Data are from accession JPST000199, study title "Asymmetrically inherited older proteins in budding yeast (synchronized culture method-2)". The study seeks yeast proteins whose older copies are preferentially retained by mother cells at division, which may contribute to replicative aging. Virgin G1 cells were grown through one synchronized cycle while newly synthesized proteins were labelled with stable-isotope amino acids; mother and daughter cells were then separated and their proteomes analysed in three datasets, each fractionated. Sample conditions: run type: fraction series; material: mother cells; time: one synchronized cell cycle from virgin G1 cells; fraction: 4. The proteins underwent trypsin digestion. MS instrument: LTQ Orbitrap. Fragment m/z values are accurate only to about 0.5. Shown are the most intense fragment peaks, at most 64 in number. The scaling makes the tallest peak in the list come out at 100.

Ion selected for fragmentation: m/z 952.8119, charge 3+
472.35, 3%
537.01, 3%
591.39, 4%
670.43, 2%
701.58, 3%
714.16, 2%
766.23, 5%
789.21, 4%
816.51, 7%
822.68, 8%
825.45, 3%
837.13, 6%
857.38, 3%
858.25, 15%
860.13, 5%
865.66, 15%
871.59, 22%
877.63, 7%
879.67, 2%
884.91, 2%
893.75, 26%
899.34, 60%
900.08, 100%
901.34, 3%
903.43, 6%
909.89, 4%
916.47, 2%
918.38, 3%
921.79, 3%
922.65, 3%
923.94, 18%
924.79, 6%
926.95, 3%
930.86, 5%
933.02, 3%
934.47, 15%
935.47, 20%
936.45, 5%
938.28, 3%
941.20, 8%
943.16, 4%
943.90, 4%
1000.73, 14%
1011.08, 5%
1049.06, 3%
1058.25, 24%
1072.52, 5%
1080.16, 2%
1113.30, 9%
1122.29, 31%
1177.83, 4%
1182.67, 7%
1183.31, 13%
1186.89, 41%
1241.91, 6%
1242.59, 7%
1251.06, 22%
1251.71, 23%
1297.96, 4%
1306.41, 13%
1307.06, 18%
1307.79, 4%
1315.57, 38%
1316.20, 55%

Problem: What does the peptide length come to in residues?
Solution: Number of residues: 26.

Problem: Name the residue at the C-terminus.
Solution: K, lysine.

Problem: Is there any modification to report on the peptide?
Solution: Modifications to report: none.

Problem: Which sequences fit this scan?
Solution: LIEEEQDTLAALETLDAGKPYHSNAK
Probability: 0.99

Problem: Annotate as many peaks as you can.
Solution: {"1186.89": "y22²⁺", "1315.57": "y24²⁺", "1122.29": "y21²⁺", "893.75": "y17²⁺", "1058.25": "y20²⁺", "871.59": "y24-H2O³⁺", "1251.06": "y23²⁺", "1307.06": "y24-H2O²⁺ or y24-NH3²⁺", "858.25": "y16²⁺", "1000.73": "y19²⁺", "1113.30": "y21-H2O²⁺", "816.51": "y7", "1072.52": "y10", "857.38": "b7"}

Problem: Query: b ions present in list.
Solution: b7.

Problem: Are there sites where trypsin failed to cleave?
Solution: None were missed.

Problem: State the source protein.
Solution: Aldehyde dehydrogenase [NAD(P)+] 1 (ALD2, P47771), residues 93 to 118.